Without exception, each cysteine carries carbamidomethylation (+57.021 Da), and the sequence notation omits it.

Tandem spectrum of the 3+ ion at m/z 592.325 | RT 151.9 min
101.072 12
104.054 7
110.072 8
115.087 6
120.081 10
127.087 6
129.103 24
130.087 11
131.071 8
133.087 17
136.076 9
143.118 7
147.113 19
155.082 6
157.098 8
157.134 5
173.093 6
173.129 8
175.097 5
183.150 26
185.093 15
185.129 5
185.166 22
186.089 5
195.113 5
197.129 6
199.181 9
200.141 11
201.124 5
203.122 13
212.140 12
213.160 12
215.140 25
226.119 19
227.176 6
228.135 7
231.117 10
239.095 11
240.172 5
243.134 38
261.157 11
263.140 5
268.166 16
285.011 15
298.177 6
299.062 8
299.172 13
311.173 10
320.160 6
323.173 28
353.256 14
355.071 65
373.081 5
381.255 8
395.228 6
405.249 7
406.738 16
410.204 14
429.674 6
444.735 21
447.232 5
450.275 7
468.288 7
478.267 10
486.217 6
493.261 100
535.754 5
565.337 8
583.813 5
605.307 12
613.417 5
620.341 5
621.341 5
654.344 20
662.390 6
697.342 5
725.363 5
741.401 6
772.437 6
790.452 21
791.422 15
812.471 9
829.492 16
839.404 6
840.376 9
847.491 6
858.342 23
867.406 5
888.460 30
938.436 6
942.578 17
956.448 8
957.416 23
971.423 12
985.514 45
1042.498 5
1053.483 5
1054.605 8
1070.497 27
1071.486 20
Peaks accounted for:
ion	m/z
Imm-Q	101.072
y1-H2O	129.103
y1-NH3	130.087
a2	143.118
y1	147.113
a3	240.172
y2	261.157
b3	268.166
int PIS	298.177
int PPQ	323.173
a4	353.256
b4	381.255
int PISP	395.228
int SPPQ	410.204
y8(2+)	444.735
y3	447.232
b5-H2O	450.275
b5	468.288
y9(2+)	493.261
b6	565.337
y5	605.307
int PISPPQ	620.341
y12(2+)	654.344
b7	662.390
b8-H2O	772.437
b8	790.452
y8	888.460
y9	985.514
ID: LGPISPPQPPSVSAWNK
Match probability: 99%
Theoretical neutral mass: 1773.9414 Da | Bonds covered: 11 of 16 | Source protein: Protein PRRC2C (PRRC2C, Q9Y520) | Protein positions: 2009-2025 | Taxon: Homo sapiens

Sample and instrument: Sample: Homo sapiens. Recorded for this sample: material: colorectal tissue, microdissected cells (FFPE); clinical group: cancer. Proteins were subjected to digestion with trypsin. Fragmentation was done with HCD.